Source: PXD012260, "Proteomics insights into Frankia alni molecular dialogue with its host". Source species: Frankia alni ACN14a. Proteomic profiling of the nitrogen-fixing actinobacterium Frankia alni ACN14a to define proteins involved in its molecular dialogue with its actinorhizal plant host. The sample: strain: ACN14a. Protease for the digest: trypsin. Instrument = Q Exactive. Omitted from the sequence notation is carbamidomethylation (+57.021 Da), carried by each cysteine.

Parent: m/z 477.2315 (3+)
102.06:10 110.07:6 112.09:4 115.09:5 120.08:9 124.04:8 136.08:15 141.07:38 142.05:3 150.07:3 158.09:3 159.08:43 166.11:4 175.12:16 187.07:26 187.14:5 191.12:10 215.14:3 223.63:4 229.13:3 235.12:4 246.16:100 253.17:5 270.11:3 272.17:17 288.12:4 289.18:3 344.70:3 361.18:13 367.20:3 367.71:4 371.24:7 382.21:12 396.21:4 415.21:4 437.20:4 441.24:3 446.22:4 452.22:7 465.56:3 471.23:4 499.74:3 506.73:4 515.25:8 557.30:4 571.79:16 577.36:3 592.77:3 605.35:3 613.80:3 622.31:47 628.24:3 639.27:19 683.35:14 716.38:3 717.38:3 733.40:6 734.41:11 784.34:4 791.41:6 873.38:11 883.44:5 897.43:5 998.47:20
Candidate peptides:
* GETIRPHYDDAR [99%]
Modified residues: none; Chemical formula: C60H92N20O21; Monoisotopic mass: 1428.6746 Da; Intensity explained: 64%; Backbone bonds with an ion: 8 of 11; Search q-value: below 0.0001; From protein: Transaldolase (tal, Q0RH18); Organism: Frankia alni; Neutral mass: 1428.673 Da
Annotated peaks: 175.12 [y_1] | 246.16 [y_2] | 361.18 [y_3] | 639.27 [y_5] | 873.38 [y_7] | 437.20 [y_7++] | 515.25 [y_8++] | 571.79 [y_9++] | 622.31 [y_10++] | 415.21 [y_10+++] | 187.07 [b_2] | 288.12 [b_3] | 557.30 [b_5] | 791.41 [b_7] | 396.21 [b_7++] | 592.77 [b_10++] | 158.09 [y_1-NH3] | 229.13 [y_2-NH3] | 506.73 [y_8-NH3++] | 613.80 [y_10-NH3++] | 270.11 [b_3-H2O] | 159.08 [a_2] | 471.23 [parent-H2O+++] | 187.14 [int TI-CO] | 215.14 [int TI] | 235.12 [int PH] | 371.24 [int TIR] | 628.24 [int PHYDD] | 102.06 [imm E] | 110.07 [imm H] | 112.09 [imm R-NH3] | 136.08 [imm Y]